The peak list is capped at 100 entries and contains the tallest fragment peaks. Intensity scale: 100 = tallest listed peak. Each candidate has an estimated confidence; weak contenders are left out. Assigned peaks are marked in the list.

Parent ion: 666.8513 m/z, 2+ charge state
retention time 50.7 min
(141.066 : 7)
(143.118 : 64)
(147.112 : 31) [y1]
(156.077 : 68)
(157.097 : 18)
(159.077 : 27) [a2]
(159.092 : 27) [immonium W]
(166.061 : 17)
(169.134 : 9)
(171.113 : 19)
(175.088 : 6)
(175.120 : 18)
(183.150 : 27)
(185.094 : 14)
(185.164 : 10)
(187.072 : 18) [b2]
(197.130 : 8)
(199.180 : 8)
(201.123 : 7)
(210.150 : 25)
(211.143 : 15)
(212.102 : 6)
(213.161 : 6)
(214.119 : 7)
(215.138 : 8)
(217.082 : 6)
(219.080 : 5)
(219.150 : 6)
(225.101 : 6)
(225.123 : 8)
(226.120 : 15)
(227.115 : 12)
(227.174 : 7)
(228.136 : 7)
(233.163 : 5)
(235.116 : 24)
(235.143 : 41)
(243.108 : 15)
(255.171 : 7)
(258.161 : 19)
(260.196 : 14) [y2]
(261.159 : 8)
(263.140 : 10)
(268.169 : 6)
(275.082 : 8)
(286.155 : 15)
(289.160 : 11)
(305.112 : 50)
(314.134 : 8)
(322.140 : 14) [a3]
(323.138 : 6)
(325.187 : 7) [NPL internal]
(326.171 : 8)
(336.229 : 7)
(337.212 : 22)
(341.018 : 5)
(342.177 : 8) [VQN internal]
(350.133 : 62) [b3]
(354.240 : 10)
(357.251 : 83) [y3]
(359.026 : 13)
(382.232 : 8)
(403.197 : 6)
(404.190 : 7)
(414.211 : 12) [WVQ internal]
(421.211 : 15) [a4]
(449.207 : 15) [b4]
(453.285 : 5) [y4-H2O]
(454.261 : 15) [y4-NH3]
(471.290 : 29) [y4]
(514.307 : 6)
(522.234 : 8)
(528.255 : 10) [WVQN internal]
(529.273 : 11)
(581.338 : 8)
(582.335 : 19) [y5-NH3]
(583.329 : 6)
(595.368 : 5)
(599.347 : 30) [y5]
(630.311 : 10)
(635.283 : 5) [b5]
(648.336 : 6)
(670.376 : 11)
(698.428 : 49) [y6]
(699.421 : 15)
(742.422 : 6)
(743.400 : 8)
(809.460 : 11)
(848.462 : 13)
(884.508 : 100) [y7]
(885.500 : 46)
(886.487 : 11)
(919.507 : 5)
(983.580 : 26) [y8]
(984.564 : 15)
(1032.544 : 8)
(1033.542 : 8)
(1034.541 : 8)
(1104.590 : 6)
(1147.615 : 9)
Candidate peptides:
* N(+0.98)AYVWVQNPLK 0.98
Modifications: deamidation on N1 | Molecular formula: C63H93N15O17 | Theoretical neutral mass: 1331.6874 Da | Precursor error: +0.5 ppm | Explained intensity: 38% | Bond coverage: 9 of 10 | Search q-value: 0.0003 | Observed mass: 1331.688 Da

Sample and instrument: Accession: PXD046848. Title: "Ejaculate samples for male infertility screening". Taxonomy: Homo sapiens. Experimental condition: material: seminal plasma; clinical group: healthy normozoospermic fertile. Protein cleavage by trypsin. Recorded on Q Exactive HF.